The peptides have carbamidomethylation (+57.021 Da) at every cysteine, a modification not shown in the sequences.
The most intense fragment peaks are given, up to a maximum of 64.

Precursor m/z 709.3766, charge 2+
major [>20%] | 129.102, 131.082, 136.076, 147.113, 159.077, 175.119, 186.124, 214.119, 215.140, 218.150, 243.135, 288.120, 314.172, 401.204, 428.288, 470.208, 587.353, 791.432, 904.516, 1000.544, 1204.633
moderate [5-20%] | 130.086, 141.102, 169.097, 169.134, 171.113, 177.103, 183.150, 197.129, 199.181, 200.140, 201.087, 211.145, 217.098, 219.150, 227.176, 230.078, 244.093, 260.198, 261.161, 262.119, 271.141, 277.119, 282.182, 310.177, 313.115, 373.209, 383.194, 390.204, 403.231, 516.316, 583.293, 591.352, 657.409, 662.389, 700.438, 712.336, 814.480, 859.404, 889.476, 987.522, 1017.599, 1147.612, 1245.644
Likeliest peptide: NVGFGENIAILDR 99%
Modified residues: none
Precursor mass error: +1.8 ppm
From protein: 8-oxoguanine DNA glycosylase/AP lyase (ogg, Q8R689)
Protein's organism: Fusobacterium nucleatum
Precursor neutral mass: 1416.739 Da
Marked peaks:
- y1, 175.119
- a2, 186.124
- b2, 214.119
- int GFG, 262.119
- b3, 271.141
- y3, 403.231
- y4, 516.316
- y5, 587.353
- y6, 700.438
- y7, 814.480
- y9, 1000.544
- y10, 1147.612
- y11, 1204.633

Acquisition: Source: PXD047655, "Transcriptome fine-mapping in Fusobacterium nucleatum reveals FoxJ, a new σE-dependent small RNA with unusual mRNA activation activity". Taxon: Fusobacterium nucleatum subsp. nucleatum ATCC 23726. Recorded for this sample: strain: ATCC 23726; material: cells; genome: NZ_CP028109.1. Protein cleavage by trypsin. Mass spectrometer: Orbitrap Fusion. Fragmentation method: HCD.